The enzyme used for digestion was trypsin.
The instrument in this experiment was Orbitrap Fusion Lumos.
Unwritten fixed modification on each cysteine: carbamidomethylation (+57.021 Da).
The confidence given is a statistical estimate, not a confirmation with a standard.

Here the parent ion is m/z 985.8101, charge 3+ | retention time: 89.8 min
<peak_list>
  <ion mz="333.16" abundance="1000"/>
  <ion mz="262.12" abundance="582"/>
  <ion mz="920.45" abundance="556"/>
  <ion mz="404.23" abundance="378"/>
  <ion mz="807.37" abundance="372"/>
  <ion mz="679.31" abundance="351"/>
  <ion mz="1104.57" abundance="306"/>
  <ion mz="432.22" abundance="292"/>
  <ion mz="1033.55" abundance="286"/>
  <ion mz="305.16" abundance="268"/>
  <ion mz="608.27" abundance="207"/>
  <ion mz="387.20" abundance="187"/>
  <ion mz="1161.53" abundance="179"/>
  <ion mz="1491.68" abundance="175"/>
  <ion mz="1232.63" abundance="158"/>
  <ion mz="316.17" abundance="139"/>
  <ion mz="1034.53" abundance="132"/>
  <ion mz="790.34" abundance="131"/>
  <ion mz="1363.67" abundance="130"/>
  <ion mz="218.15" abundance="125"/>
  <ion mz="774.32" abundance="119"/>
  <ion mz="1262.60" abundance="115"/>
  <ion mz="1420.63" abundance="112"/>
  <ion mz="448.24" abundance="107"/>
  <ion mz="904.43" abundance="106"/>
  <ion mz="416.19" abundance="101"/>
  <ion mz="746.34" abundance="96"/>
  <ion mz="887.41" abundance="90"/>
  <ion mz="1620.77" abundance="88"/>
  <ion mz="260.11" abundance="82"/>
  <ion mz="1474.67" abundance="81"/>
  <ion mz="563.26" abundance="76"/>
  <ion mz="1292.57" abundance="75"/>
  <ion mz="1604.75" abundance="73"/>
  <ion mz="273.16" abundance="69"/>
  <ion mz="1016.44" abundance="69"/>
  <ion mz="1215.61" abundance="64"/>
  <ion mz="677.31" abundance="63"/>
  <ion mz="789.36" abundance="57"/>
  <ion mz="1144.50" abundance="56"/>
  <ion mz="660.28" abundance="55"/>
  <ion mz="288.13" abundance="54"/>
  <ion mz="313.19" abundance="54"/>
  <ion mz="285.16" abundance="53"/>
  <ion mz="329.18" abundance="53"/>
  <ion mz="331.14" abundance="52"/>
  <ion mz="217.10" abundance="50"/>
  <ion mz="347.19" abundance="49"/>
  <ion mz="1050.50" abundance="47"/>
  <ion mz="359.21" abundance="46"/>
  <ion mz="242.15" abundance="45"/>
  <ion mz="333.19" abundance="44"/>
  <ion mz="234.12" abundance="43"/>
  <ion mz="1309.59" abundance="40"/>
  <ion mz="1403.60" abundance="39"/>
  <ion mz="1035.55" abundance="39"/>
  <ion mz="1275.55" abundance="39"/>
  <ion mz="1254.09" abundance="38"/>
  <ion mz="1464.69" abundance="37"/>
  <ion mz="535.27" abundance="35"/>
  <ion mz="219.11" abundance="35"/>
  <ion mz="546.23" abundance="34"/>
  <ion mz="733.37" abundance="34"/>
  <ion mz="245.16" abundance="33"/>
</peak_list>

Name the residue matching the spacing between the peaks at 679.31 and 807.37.
Difference 128.06, in line with glutamine (Q) (residue mass 128.06).

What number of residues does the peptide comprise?
The peptide has 27 residues.

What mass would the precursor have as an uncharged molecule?
Take the m/z, subtract 1.00728, multiply what remains by 3, and you get 2954.408 Da.

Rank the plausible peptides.
- GGFAVPGFNFNNLEQMQAIIQACTEAK (confidence 0.99)

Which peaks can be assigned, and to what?
218.15 = y2, 347.19 = y3, 448.24 = y4, 608.27 = y5, 679.31 = y6, 807.37 = y7, 920.45 = y8, 1104.57 = y10, 1232.63 = y11, 1363.67 = y12, 1620.77 = y14, 1262.60 = y22(2+), 262.12 = b3, 333.16 = b4, 432.22 = b5, 733.37 = b8, 1464.69 = b14, 329.18 = y3-H2O, 789.36 = y7-H2O, 790.34 = y7-NH3, 1215.61 = y11-NH3, 1254.09 = y22-NH3(2+), 234.12 = a3, 305.16 = a4, 404.23 = a5, 219.11 = FA internal, 242.15 = IQ internal, 260.11 = QM internal, 313.19 = QAI internal, 331.14 = MQA internal, 416.19 = PGFN internal, 563.26 = PGFNF internal, 677.31 = PGFNFN internal

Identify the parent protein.
fructose-bisphosphate aldolase (EHI_098570, C4LXD7), residues 26 to 52.

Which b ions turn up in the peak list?
b3, b4, b5, b8 and b14.